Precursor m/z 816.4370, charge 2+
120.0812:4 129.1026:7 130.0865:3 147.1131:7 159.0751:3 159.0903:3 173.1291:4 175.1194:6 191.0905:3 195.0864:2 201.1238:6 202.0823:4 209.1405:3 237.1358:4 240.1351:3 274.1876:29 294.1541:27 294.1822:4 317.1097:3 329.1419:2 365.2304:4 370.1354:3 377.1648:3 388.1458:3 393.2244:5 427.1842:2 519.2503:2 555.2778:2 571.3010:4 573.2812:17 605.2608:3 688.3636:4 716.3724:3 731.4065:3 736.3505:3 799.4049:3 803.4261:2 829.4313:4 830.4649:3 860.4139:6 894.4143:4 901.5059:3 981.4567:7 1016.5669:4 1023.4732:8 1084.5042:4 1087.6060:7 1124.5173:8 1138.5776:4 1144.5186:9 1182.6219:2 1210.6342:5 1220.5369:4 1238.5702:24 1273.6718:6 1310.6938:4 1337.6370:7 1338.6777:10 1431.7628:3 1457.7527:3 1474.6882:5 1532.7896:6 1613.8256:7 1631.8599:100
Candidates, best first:
  VTGTWAGRPVNAQFK (confidence 99%)
Formula: C74H114N22O20 | Bonds covered: 9 of 14 | From protein: Transglutaminase-activating metalloprotease inhibitor (sti1, A0ABY3Z1K7) | Location: 137-151 | Residues the ladder does not order: G3-T4, G7-R8, P9-A12
Peak annotations:
147.1131  y1
294.1822  y2
803.4261  y7
1016.5669  y9
1087.6060  y10
1273.6718  y11
1431.7628  y13
716.3724  y13^2
1532.7896  y14
201.1238  b2
829.4313  b8
1210.6342  b12
1338.6777  b13
129.1026  y1-18
130.0865  y1-17
240.1351  b3-18
173.1291  a2
1310.6938  a13
1631.8599  prec
120.0812  immonium F
159.0903  immonium W

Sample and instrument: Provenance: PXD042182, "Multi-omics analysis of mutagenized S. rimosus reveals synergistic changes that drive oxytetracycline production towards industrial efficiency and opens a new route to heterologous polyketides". The material is from Streptomyces rimosus subsp. rimosus. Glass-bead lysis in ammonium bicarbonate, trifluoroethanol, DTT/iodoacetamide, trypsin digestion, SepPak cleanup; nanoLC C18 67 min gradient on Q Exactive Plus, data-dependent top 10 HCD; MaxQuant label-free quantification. Experimental condition: material: cells. Cleaved with trypsin. Fragments with a clear isotope pattern were recalculated as singly charged ions.